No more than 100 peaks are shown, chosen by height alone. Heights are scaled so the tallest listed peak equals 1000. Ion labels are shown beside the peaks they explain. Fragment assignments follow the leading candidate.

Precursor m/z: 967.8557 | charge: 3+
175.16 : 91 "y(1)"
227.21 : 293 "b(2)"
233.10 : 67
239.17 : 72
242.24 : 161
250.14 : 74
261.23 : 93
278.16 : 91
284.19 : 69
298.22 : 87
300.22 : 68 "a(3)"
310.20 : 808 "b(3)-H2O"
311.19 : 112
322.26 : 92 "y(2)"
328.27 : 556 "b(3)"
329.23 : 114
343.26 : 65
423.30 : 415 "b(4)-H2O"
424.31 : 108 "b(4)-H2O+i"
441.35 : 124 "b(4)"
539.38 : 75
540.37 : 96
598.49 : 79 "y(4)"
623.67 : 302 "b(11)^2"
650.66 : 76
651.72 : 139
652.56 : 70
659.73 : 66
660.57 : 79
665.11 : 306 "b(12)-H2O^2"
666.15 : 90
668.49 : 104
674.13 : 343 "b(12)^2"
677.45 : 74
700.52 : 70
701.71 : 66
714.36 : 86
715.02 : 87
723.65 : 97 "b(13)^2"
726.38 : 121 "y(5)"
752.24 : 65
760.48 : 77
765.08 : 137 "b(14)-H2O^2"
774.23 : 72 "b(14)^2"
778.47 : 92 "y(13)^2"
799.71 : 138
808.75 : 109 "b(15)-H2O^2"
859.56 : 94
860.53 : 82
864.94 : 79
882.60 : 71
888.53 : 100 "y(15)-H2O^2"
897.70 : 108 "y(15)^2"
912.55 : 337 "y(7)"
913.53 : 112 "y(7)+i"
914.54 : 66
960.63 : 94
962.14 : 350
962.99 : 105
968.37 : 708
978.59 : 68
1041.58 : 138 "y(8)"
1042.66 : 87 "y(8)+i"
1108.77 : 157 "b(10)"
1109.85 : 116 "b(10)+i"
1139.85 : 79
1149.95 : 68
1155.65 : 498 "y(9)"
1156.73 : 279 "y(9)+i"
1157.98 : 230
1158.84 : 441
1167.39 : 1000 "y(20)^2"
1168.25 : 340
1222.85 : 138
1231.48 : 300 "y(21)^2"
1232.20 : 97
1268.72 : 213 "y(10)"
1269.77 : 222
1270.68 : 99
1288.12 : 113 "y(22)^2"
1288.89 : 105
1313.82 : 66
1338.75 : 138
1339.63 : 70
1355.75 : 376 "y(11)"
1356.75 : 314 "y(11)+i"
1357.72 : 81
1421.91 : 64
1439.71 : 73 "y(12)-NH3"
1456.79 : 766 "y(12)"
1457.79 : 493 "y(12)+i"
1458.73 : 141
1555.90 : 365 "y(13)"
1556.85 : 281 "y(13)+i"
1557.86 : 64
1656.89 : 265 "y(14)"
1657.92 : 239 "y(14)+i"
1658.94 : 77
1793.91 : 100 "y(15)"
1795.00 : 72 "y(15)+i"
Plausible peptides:
* [Formyl]-VVTLKPTVLEHTVTSLNEGEQYLFR | 85%
Formula: C131H209N33O41
Error: +5.8 ppm
Explained intensity: 62%
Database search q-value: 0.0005
Protein: Titin (TTN, Q8WZ42)
Protein positions: 30611-30635
Taxon: Homo sapiens
Observed mass: 2900.545 Da

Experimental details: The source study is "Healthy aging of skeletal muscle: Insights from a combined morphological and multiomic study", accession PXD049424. Sample: Homo sapiens. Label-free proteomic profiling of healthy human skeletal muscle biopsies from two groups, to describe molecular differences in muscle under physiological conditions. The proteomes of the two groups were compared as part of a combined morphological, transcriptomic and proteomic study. Conditions of this sample: material: skeletal muscle biopsy; clinical group: healthy (no neuromuscular disorder); extract: whole tissue protein lysate, tryptic digest. Peptides were generated by digestion with trypsin. Mass spectrometer Orbitrap Fusion Lumos, fragmentation HCD. MS2 resolution: low (0.5 m/z tolerance).